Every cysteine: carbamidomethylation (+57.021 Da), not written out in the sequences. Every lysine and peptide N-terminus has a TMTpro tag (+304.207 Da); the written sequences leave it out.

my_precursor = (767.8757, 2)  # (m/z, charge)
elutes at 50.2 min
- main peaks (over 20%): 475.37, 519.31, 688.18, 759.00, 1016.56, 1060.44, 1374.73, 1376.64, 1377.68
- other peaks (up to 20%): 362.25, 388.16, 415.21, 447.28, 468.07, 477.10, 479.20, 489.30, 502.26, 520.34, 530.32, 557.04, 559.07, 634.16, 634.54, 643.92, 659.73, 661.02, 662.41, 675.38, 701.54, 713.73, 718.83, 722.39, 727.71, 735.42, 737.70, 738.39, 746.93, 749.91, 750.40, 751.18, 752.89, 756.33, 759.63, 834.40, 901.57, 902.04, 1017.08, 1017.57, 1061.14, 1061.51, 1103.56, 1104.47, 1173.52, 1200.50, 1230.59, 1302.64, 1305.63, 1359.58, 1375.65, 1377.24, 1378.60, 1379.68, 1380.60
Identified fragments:
y4: 519.31
y7: 834.40
y9: 1060.44
y10: 1173.52
b1: 362.25
b2: 475.37
b4: 701.54
b6: 901.57
b7: 1016.56
b8: 1103.56
b9: 1200.50
y3-NH3: 415.21
y4-NH3: 502.26
a2: 447.28
p-H2O(2+): 759.00
y4 M+1: 520.34
b8 M+1: 1104.47
Top hit: GLPEAEDSPCR (0.99)
Modified residues: only the fixed ones
Elemental formula: C57[13C]7H104N16[15N]2O23S
Backbone bonds with an ion: 7 of 10
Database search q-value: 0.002
Protein's organism: Homo sapiens
Order taken from the database: P3-E4, A5-E6, C10-R11

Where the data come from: The material is from Homo sapiens. The digest was prepared with trypsin. MS instrument: Orbitrap Fusion Lumos | fragmentation: CID. Expect fragment mass errors of up to 0.5 m/z.